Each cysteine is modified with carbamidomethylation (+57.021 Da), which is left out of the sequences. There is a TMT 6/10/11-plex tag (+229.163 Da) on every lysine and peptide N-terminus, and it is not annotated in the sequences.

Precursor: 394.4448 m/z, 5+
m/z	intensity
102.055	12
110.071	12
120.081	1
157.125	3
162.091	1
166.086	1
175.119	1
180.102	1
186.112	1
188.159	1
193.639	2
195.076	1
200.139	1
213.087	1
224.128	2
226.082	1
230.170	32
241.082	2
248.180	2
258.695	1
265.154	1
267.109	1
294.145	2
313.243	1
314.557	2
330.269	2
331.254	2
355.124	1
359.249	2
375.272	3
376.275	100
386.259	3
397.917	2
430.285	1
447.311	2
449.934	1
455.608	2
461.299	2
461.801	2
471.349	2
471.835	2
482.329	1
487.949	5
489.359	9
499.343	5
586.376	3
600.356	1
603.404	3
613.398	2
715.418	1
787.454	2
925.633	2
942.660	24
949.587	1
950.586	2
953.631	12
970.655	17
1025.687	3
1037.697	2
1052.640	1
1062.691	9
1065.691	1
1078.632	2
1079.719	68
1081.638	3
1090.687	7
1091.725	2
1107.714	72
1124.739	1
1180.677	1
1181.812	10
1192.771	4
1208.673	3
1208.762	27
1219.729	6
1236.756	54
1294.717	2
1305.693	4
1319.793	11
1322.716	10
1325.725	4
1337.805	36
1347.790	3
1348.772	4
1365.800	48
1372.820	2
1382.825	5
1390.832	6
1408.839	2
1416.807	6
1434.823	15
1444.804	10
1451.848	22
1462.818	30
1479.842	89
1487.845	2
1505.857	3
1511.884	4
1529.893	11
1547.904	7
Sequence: RLNKHEENLK
Confidence: 99%
Other candidates: none
Elemental formula: C78[13C]12H153N22[15N]3O23; Intensity explained: 76%; Observed mass: 1967.188 Da
Labelled peaks:
| m/z | ion |
|---|---|
| 376.275 | y1 |
| 489.359 | y2 |
| 603.404 | y3 |
| 193.639 | b1(2+) |
| 613.398 | b3 |
| 970.655 | b4 |
| 1107.714 | b5 |
| 1236.756 | b6 |
| 1365.800 | b7 |
| 1479.842 | b8 |
| 359.249 | y1-NH3 |
| 471.349 | y2-H2O |
| 586.376 | y3-NH3 |
| 715.418 | y4-NH3 |
| 1337.805 | y7-H2O |
| 1451.848 | y8-H2O |
| 482.329 | b2-NH3 |
| 953.631 | b4-NH3 |
| 1090.687 | b5-NH3 |
| 1219.729 | b6-NH3 |
| 1347.790 | b7-H2O |
| 1348.772 | b7-NH3 |
| 1462.818 | b8-NH3 |
| 942.660 | a4 |
| 1079.719 | a5 |
| 1208.762 | a6 |
| 267.109 | internal HE |
| 102.055 | Imm-E |
| 110.071 | Imm-H |
| 230.170 | tag ion |

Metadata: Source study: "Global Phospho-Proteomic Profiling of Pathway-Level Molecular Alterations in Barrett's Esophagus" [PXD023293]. The biological material was derived from Homo sapiens. Experimental condition: material: esophageal biopsy; multiplexed: Barrett's esophagus, paired adjacent normal and non-Barrett's control biopsies. Proteins were subjected to digestion with trypsin. The instrument was Q Exactive HF-X. Fragments with a clear isotope pattern were recalculated as singly charged ions.